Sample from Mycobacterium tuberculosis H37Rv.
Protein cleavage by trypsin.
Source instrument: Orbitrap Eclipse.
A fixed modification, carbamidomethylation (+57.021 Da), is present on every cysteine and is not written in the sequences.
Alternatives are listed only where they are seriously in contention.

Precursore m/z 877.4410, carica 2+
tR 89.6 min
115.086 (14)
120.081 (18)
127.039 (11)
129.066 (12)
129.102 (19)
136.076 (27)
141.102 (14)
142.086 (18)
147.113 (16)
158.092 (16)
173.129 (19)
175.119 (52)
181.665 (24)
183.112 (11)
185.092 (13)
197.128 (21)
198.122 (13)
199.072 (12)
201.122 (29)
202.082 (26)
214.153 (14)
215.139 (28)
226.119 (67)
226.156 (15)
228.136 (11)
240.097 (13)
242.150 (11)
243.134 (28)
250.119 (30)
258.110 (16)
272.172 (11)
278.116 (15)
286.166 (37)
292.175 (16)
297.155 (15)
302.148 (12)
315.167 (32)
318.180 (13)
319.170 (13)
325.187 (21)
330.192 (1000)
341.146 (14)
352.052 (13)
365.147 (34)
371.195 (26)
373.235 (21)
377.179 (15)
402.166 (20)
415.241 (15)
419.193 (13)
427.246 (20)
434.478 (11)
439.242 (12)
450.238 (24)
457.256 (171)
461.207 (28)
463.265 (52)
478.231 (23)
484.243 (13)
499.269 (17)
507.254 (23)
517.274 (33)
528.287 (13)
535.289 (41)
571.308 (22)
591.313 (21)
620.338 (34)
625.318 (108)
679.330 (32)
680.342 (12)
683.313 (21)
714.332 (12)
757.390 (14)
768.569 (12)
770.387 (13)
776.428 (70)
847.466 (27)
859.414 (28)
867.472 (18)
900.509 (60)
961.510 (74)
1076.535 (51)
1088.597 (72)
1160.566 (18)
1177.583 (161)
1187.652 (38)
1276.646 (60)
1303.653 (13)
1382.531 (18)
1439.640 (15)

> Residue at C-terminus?
Arginine, written R.

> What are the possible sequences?
LSNYVTDNAGVLTSSGR (0.99)

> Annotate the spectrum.
175.119 y1, 319.170 y3, 507.254 y5, 620.338 y6, 776.428 y8, 847.466 y9, 961.510 y10, 1076.535 y11, 1177.583 y12, 1276.646 y13, 201.122 b2, 315.167 b3, 478.231 b4, 158.092 y1-NH3, 302.148 y3-NH3, 1160.566 y12-NH3, 183.112 b2-H2O, 297.155 b3-H2O, 461.207 b4-NH3, 173.129 a2, 450.238 a4, 228.136 internal-AGV, 365.147 internal-SNY, 402.166 internal-TDNA, 136.076 immonium Y

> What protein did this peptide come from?
UPF0603 protein Rv2345 (Rv2345, P9WFJ5), residues 32 to 48.

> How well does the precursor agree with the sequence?
Referenced to the computed m/z of 877.4394, the error is +1.8 ppm.